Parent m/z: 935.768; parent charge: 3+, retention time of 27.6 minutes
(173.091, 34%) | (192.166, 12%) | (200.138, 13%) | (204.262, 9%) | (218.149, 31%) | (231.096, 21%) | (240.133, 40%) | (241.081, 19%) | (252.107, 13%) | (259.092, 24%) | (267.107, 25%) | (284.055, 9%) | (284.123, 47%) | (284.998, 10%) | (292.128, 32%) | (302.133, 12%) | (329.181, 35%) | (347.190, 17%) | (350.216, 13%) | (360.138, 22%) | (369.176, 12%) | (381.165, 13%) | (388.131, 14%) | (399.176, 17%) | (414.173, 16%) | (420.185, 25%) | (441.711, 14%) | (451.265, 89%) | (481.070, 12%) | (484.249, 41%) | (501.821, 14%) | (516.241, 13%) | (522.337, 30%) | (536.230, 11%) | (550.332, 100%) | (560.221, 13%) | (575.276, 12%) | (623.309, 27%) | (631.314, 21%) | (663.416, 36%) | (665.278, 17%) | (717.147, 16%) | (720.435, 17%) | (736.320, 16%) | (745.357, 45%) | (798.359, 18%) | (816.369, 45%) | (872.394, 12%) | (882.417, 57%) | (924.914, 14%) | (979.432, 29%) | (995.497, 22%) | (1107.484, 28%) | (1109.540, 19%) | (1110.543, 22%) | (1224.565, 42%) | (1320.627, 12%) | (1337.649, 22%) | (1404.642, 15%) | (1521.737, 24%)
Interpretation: ATEEEKQYQITM[Oxidation]LDNLHNFHEAK
Confidence: confident
Mods: oxidation on M12; Molecular formula: C121H185N33O42S; Monoisotopic mass: 2804.3076 Da; Bonds covered: 16 of 22; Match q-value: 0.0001; Protein: Fused isobutyryl-CoA mutase (icmF, A5FHG1); Species: Flavobacterium johnsoniae
Fragment annotation: 218.149 = y2 | 347.190 = y3 | 484.249 = y4 | 631.314 = y5 | 745.357 = y6 | 882.417 = y7 | 441.711 = y7++ | 995.497 = y8 | 1109.540 = y9 | 1224.565 = y10 | 1337.649 = y11 | 173.091 = b2 | 302.133 = b3 | 560.221 = b5 | 816.369 = b7 | 979.432 = b8 | 1107.484 = b9 | 200.138 = y2-H2O | 329.181 = y3-H2O | 1320.627 = y11-NH3 | 1521.737 = y13-CH4SO | 284.123 = b3-H2O | 798.359 = b7-H2O | 231.096 = internal-TE | 241.081 = internal-EE-H2O | 252.107 = internal-HN | 259.092 = internal-EE | 267.107 = internal-HE | 292.128 = internal-QY | 360.138 = internal-TEE | 388.131 = internal-EEE | 399.176 = internal-HNF | 414.173 = internal-FHE | 420.185 = internal-QYQ | 536.230 = internal-HNFH | 1110.543 = y9 isotope

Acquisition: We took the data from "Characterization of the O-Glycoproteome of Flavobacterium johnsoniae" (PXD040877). The sample was taken from Flavobacterium johnsoniae UW101. Sample details: strain: UW101; material: soluble fraction; extract: SDS-PAGE gel bands, trypsin digest. Digestion of the proteins employed trypsin. Measurements were performed with Orbitrap Fusion Lumos as the instrument.